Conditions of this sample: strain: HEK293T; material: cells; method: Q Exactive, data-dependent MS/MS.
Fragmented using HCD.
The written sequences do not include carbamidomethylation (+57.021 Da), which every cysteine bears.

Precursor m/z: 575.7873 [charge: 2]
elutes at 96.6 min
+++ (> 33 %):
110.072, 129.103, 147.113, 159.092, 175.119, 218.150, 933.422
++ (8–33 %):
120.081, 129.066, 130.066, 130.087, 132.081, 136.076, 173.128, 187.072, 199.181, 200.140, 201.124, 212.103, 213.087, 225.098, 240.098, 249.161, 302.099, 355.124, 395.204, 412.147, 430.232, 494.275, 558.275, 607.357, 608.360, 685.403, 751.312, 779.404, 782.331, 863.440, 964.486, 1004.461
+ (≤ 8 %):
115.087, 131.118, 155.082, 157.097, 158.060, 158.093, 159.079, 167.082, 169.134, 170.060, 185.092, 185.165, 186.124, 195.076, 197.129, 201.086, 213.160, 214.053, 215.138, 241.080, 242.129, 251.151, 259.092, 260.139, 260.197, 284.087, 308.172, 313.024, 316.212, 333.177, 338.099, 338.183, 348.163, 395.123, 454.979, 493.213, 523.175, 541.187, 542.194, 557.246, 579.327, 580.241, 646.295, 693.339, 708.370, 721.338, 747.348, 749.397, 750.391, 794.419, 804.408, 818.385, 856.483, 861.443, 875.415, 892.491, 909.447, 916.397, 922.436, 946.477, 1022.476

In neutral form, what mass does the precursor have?
It is 1149.560 Da, since (m/z − 1.00728) × 2 gives that value.

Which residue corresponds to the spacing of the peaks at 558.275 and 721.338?
The spacing comes out at 163.063. That corresponds to tyrosine (Y), residue mass 163.063.

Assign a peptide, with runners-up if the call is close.
WTNRYPDAK
Estimated confidence: 0.99
Also possible: none

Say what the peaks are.
m/z 933.422: b7
m/z 218.150: y2
m/z 129.103: y1-H2O
m/z 159.092: W immonium
m/z 147.113: y1
m/z 130.087: y1-NH3
m/z 136.076: Y immonium
m/z 964.486: y8
m/z 1004.461: b8
m/z 201.124: y2-NH3
m/z 200.140: y2-H2O
m/z 863.440: y7
m/z 430.232: y4
m/z 558.275: b4
m/z 916.397: b7-NH3
m/z 946.477: y8-H2O
m/z 721.338: b5
m/z 749.397: y6
m/z 260.139: a2
m/z 333.177: y3